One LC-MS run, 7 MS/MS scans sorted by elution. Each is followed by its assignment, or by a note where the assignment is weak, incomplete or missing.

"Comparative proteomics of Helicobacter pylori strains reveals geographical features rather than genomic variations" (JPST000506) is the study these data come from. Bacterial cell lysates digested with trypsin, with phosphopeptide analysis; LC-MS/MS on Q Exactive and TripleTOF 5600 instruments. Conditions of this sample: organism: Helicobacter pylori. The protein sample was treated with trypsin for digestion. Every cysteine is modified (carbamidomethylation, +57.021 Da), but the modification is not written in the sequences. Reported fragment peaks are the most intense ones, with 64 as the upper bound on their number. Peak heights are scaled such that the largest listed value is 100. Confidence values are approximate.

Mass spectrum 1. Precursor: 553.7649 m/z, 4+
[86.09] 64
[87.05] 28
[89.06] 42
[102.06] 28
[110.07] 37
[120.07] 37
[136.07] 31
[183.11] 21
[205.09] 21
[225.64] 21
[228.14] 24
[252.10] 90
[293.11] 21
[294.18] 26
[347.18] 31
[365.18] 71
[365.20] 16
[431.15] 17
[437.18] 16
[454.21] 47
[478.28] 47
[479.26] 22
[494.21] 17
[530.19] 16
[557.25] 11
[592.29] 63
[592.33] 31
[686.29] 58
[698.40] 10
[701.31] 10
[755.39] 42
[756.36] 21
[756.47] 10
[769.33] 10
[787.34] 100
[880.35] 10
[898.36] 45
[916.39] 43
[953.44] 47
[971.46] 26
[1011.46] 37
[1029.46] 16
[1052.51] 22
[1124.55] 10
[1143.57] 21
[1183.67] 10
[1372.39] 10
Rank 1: HNLINYESVLLETMTCFK (0.99)
Identified fragments: immonium L/I = 86.09, immonium E = 102.06, y2 = 294.18, b3-H2O = 347.18, b3 = 365.20, y3-NH3 = 437.18, y3 = 454.21, b4 = 478.28, b5 = 592.33, y5 = 686.29, b6 = 755.39, y6-H2O = 769.33, y6 = 787.34, y7 = 916.39, b8-H2O = 953.44, b8 = 971.46, y8-H2O = 1011.46, y8 = 1029.46, b9-H2O = 1052.51, y9-H2O = 1124.55

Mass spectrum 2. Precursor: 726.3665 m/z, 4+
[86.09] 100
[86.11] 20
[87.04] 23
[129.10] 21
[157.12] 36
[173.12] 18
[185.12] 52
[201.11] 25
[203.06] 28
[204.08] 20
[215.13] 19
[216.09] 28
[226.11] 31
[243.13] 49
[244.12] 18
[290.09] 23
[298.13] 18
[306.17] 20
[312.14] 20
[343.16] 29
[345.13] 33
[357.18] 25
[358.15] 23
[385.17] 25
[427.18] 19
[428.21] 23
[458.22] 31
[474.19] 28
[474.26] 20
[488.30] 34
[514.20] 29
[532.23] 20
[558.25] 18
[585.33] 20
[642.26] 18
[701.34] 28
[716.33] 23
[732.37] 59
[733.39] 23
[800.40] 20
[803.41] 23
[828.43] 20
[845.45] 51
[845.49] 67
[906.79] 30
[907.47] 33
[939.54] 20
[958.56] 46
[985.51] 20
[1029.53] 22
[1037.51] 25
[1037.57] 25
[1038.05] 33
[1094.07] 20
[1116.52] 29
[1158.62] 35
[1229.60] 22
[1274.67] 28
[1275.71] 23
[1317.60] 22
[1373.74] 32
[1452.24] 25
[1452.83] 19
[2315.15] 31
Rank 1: IASDSLEISQEIDKVSNDILEDVNKK (0.90)
Identified fragments: y5-H2O = 585.33, b7 = 716.33, y14-NH3^2+ = 800.40, y7-NH3 = 828.43, y24^3+ = 906.79, y8 = 958.56, y17-NH3^2+ = 985.51, b19^2+ = 1029.53, y19^2+ = 1094.07, y20^2+ = 1158.62, y11 = 1274.67, y12 = 1373.74

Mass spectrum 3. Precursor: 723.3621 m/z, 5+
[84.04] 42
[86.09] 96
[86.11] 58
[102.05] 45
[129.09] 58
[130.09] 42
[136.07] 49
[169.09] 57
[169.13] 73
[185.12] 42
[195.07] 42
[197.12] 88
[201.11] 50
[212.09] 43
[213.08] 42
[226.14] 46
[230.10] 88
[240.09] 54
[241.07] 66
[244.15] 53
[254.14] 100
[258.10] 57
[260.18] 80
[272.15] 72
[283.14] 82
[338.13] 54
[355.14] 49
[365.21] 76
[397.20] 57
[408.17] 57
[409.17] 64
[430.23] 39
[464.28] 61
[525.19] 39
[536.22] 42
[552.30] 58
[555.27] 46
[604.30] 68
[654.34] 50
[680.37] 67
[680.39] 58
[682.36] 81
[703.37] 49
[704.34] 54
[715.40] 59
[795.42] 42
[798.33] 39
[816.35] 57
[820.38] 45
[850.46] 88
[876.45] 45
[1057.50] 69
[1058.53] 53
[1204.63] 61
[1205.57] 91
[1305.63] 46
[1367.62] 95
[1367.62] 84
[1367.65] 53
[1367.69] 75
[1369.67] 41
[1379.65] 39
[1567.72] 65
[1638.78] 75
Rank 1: QEPAPVVEEKPAVESGTIIASIYFDFDKYEIK (0.85); alternatively something unlisted (0.15)
Identified fragments: immonium L/I = 86.09, y1-NH3 = 130.09, b4-NH3 = 409.17, y4 = 552.30, b6-H2O = 604.30, y5 = 680.39, b7-H2O = 703.37, y6 = 795.42, y14^2+ = 876.45, y8 = 1057.50, b21-NH3^2+ = 1058.53, b11 = 1204.63, y10 = 1367.65, y13 = 1638.78

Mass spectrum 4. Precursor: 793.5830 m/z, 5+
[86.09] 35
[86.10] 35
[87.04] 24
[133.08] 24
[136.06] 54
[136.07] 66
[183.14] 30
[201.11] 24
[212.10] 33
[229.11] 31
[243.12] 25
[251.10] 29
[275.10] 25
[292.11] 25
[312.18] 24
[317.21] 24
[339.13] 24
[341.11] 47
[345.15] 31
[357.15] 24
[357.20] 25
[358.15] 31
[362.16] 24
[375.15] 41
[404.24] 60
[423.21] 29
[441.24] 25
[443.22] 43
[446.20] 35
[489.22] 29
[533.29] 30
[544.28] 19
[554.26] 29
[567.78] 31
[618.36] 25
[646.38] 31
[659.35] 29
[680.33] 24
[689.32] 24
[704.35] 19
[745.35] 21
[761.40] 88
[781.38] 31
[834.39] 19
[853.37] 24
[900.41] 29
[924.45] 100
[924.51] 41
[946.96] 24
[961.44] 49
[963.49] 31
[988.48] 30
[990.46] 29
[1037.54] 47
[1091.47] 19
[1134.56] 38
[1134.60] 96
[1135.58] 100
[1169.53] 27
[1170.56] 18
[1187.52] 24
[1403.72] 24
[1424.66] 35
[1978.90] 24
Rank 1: NPYAFFQNHTQAHIEPTILDLDYTPLYDLESGIK (0.60); alternatively something unlisted (0.40)
Identified fragments: immonium Y = 136.07, b2 = 212.10, y3 = 317.21, b3-H2O = 357.15, b4 = 446.20, y5 = 533.29, y6 = 646.38, y7 = 761.40, y8 = 924.45, b17-NH3^2+ = 990.46, y9 = 1037.54, y10 = 1134.60, b17-H2O = 1978.90

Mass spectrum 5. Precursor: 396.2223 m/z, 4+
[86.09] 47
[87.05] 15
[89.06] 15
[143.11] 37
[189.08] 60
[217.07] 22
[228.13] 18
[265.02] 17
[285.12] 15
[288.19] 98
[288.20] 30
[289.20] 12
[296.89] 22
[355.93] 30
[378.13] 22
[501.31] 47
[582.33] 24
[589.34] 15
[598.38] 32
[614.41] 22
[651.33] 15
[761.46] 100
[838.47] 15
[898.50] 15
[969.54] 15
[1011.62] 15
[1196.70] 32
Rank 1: GLSELALHFLGGVLR (0.90)
Identified fragments: immonium L/I = 86.09, y2 = 288.20, y5 = 501.31, y11^2+ = 598.38, y6 = 614.41, y7 = 761.46, y9 = 1011.62

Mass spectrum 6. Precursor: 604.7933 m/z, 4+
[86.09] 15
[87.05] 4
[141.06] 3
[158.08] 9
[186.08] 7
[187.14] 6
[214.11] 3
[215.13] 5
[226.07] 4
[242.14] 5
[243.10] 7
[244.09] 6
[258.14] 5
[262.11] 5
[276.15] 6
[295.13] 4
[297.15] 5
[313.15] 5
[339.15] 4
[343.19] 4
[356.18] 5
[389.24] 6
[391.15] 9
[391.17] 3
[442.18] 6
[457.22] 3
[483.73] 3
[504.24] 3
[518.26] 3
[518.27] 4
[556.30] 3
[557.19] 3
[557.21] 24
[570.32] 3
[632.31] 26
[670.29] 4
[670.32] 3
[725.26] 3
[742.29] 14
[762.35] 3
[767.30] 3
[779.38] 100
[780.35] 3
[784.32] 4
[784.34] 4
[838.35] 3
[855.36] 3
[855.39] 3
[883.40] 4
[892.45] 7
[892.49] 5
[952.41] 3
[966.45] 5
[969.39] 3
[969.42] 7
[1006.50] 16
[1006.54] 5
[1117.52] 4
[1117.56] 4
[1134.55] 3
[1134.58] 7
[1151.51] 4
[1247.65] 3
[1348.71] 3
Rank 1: NAPTNEDLNVTLQNIFNEIEK (0.99)
Identified fragments: immonium L/I = 86.09, a1 = 87.05, y2 = 276.15, internal-PTN = 313.15, y3 = 389.24, internal-IFNE = 504.24, y4 = 518.27, internal-PTNED = 557.21, y5 = 632.31, b7-NH3 = 725.26, b7 = 742.29, y6-NH3 = 762.35, y6 = 779.38, b8-NH3 = 838.35, b8 = 855.39, y7 = 892.49, b9-NH3 = 952.41, b9 = 969.42, y8 = 1006.50, y9-NH3 = 1117.56, y9 = 1134.58, b11-H2O = 1151.51, y10 = 1247.65, y11 = 1348.71

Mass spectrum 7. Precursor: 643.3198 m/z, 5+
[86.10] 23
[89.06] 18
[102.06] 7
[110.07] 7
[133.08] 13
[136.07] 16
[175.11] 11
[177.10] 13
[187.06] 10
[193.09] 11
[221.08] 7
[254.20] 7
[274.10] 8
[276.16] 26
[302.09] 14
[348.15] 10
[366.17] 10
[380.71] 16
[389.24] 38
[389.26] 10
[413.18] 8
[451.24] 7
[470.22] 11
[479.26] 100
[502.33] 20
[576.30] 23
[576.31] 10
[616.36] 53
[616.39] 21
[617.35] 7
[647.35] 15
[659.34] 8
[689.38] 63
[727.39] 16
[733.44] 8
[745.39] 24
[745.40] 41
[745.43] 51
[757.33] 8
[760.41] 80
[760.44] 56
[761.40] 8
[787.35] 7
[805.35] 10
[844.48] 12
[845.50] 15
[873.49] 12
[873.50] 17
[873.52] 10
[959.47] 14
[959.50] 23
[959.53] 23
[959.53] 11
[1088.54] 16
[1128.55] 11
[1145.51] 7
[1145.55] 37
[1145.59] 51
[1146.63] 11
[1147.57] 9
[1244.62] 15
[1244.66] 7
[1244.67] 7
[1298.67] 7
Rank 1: HLDIPIAISDATSLTEAGYVGEDVENILTR (0.90)
Identified fragments: immonium L/I = 86.10, immonium E = 102.06, b7^2+ = 380.71, y3 = 389.26, b4 = 479.26, y4 = 502.33, b5 = 576.31, y5 = 616.39, y6 = 745.43, b7 = 760.44, y7 = 844.48, b8 = 873.52, y8 = 959.53, y10-NH3 = 1128.55, y10 = 1145.59, b11 = 1146.63, y11 = 1244.66